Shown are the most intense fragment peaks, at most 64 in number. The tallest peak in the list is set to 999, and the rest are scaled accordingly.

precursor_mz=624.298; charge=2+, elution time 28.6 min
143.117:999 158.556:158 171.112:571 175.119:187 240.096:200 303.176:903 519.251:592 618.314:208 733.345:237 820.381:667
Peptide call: GLEQSDVTN[Deamidated]GAR 0.98
PTMs: deamidation on N9; Calculated monoisotopic mass: 1246.5790 Da; Matched intensity: 92%; Observed mass: 1246.581 Da
Explained peaks:
143.117 a2
171.112 b2
175.119 y1
303.176 y3
519.251 y5
618.314 y6
733.345 y7
820.381 y8

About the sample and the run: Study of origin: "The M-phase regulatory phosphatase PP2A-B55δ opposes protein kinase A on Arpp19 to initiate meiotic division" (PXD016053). Organism of origin: Xenopus laevis. Proteins were subjected to digestion with trypsin. For these measurements the instrument was Q Exactive Plus.